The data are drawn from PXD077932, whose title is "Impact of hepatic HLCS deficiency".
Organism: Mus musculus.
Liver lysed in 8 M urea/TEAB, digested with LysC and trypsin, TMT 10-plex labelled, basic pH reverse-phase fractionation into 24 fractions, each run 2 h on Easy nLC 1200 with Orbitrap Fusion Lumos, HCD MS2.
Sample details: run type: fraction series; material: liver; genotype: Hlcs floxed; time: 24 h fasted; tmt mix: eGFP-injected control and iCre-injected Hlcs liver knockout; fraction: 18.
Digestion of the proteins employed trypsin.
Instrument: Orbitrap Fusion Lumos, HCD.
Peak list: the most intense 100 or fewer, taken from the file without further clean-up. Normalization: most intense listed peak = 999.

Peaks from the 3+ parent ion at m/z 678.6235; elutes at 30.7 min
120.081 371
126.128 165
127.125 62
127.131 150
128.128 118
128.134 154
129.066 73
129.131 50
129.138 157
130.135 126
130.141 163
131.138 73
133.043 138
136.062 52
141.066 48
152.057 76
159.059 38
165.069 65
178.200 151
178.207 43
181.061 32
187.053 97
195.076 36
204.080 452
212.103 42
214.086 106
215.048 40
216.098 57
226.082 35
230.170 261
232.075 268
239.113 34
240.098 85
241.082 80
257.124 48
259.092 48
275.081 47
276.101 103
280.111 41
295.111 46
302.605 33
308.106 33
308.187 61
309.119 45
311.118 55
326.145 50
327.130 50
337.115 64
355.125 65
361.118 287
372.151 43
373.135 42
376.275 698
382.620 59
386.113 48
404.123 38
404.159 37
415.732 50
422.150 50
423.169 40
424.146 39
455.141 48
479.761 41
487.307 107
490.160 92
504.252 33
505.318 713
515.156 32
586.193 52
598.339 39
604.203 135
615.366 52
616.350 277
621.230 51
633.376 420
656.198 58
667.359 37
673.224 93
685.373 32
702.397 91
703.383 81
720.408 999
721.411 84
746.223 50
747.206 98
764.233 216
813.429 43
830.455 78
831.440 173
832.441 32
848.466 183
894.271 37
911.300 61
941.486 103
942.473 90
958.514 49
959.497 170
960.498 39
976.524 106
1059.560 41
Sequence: C[+57.0215]AEENC[+57.0215]FM[+15.9949]QQSQEK[+229.1629]
Match probability: 0.99
Modifications: carbamidomethylation on C1, carbamidomethylation on C6, oxidation on M8 and a TMT 6/10/11-plex tag on K14 | Theoretical neutral mass: 2032.8492 Da | Error: -0.2 ppm | Explained intensity: 81% | Cleavages seen: 12 of 13 | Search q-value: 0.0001 | Organism: Mus musculus | Order not shown by the fragments: C1-A2
Explained peaks: Imm-F = 120.081; reporter ion = 126.128; reporter ion = 127.125; reporter ion = 127.131; reporter ion = 128.128; reporter ion = 128.134; reporter ion = 129.131; reporter ion = 129.138; reporter ion = 130.135; reporter ion = 130.141; reporter ion = 131.138; a1 = 133.043; a2 = 204.080; internal-QS = 216.098; cleaved tag = 230.170; b2 = 232.075; internal-EE-H2O = 241.082; internal-QQ = 257.124; internal-EE = 259.092; internal-NC[+57.0215] = 275.081; internal-M[+15.9949]Q = 276.101; internal-C[+57.0215]F-CO = 280.111; internal-FM[+15.9949] = 295.111; internal-C[+57.0215]F = 308.106; y3-H2O++ = 308.187; internal-EEN-H2O = 355.125; b3 = 361.118; internal-EEN = 373.135; y1 = 376.275; internal-ENC[+57.0215]-H2O = 386.113; internal-ENC[+57.0215] = 404.123; internal-M[+15.9949]QQ = 404.159; y5-H2O++ = 415.732; internal-NC[+57.0215]F = 422.150; internal-FM[+15.9949]Q = 423.169; internal-C[+57.0215]FM[+15.9949] = 455.141; y6-H2O++ = 479.761; y2-H2O = 487.307; b4 = 490.160; y2 = 505.318; b5-H2O = 586.193; b5 = 604.203; y3-H2O = 615.366; y3-NH3 = 616.350; y3 = 633.376; y4-H2O = 702.397; y4-NH3 = 703.383; y4 = 720.408; y4 M+1 = 721.411; b6-H2O = 746.223; b6-NH3 = 747.206; b6 = 764.233; y5-H2O = 830.455; y5-NH3 = 831.440; y5-NH3 M+1 = 832.441; y5 = 848.466; b7-NH3 = 894.271; b7 = 911.300; y6-H2O = 958.514; y6-NH3 = 959.497; y6-NH3 M+1 = 960.498; y6 = 976.524; y7-CH4SO = 1059.560